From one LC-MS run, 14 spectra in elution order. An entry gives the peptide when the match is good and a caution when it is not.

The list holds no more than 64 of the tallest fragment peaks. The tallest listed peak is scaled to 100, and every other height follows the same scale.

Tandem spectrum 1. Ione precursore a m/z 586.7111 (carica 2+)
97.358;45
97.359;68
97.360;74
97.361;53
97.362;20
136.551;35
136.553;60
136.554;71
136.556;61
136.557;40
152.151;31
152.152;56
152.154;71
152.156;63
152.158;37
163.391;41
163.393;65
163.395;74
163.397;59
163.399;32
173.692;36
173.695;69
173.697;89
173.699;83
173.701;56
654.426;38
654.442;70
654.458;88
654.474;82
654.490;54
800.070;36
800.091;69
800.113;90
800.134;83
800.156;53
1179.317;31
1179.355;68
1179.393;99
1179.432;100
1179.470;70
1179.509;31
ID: no peptide assigned

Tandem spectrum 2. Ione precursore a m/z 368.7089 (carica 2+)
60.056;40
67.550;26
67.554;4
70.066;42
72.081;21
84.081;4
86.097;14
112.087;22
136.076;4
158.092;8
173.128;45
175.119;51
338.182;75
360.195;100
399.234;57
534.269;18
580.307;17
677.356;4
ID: not identified

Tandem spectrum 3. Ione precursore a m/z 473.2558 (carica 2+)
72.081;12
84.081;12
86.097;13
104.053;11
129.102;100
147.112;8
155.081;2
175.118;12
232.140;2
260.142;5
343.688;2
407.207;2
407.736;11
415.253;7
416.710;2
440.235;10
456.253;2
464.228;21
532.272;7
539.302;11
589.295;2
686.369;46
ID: MKFVHQR
Probability correct: 95%
Calculated monoisotopic mass: 944.5014 Da | Precursor error: -4.6 ppm | Intensity explained: 45% | Backbone bonds with an ion: 5 of 6
Ions assigned:
175.118	y1+
440.235	y3+
539.302	y4+
686.369	y5+
343.688	y5++
407.736	y6++
260.142	b2+
407.207	b3+
72.081	Imm-V
84.081	Imm-K-NH3
104.053	Imm-M

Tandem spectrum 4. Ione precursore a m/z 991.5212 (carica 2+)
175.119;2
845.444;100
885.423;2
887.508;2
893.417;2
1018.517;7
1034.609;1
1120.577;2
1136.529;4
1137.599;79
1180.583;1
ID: unknown

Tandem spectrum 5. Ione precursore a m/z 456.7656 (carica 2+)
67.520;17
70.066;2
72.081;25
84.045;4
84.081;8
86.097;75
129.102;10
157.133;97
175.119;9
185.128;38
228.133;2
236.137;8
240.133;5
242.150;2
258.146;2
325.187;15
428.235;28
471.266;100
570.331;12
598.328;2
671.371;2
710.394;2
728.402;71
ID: ALGTVPAGAR
Probability correct: 95%
Calculated monoisotopic mass: 911.5189 Da | Precursor error: -2.4 ppm | Intensity explained: 86% | Backbone bonds with an ion: 5 of 9
Ions assigned:
175.119	y1+
471.266	y5+
236.137	y5++
570.331	y6+
728.402	y8+
185.128	b2+
242.150	b3+
710.394	y8-H2O+
325.187	b4-H2O+
157.133	a2+
240.133	internal-GTV-H2O
258.146	internal-GTV
70.066	Imm-P
72.081	Imm-V
86.097	Imm-L/I

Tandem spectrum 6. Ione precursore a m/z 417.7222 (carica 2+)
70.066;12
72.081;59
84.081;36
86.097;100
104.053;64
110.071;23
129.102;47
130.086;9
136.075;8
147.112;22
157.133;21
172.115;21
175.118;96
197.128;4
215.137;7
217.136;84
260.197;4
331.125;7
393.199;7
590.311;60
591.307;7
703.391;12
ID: unidentified

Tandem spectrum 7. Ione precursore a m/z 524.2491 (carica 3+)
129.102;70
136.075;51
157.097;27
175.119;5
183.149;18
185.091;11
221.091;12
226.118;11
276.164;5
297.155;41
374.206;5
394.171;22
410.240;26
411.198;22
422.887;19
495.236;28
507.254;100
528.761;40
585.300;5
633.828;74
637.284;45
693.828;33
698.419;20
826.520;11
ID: no confident match

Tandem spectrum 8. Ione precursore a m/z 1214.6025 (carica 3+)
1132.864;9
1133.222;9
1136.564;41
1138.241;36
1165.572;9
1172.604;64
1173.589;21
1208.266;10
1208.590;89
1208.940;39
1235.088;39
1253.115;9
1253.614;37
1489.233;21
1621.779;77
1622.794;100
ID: no confident match

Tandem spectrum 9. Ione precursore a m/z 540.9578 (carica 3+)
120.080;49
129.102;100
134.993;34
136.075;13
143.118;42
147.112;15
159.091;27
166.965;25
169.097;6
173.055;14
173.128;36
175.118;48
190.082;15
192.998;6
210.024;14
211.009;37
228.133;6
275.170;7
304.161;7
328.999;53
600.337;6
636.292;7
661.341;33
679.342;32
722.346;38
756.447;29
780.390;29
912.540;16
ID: unidentified

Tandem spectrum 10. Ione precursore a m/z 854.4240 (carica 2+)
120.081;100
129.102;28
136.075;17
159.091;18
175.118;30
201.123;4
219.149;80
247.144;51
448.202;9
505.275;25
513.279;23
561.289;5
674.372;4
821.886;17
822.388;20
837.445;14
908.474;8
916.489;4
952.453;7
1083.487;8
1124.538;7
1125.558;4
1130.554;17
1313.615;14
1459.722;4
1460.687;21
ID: none found

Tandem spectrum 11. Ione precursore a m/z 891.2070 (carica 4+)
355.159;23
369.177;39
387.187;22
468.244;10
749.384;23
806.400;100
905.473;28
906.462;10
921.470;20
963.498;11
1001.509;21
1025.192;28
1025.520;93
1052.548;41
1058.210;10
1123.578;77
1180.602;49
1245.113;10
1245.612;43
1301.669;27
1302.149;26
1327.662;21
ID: no confident match

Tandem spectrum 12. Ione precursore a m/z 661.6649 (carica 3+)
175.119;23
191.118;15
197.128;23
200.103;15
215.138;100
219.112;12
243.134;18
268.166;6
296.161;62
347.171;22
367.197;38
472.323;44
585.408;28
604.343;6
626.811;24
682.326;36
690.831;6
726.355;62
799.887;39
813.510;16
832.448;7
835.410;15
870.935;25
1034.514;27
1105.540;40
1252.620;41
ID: ELAAFAQFASDLDEATRK
Probability correct: 99%
Calculated monoisotopic mass: 1981.9745 Da | Precursor error: -0.8 ppm | Intensity explained: 81% | Backbone bonds with an ion: 10 of 17
Ions assigned:
604.343	y5+
832.448	y7+
1034.514	y9+
1105.540	y10+
1252.620	y11+
626.811	y11++
690.831	y12++
726.355	y13++
799.887	y14++
835.410	y15++
870.935	y16++
243.134	b2+
682.326	y12-NH3++
296.161	b3-H2O+
367.197	b4-H2O+
215.138	a2+
191.118	internal-AF-CO
200.103	internal-AQ
219.112	internal-AF
347.171	internal-FAQ

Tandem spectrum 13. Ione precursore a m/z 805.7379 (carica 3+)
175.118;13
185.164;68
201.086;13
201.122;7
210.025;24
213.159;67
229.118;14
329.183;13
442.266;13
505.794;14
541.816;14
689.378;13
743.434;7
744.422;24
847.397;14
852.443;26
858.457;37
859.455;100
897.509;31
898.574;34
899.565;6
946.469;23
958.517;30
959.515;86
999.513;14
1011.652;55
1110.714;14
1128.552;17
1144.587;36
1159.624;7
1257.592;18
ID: VSDPIMFGVIVEEFYNDVLTK
Probability correct: 90%
Calculated monoisotopic mass: 2414.2080 Da | Precursor error: -6.7 ppm | Intensity explained: 15% | Backbone bonds with an ion: 7 of 20
Ions assigned:
689.378	y6+
852.443	y7+
999.513	y8+
1128.552	y9+
1257.592	y10+
847.397	b8+
946.469	b9+

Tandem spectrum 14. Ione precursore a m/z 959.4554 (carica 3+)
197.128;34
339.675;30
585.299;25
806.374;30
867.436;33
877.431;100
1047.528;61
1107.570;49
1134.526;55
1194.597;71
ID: unassigned

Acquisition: Sample from Pseudomonas putida KT2440. Cleavage enzyme: trypsin. MS instrument: LTQ Orbitrap XL.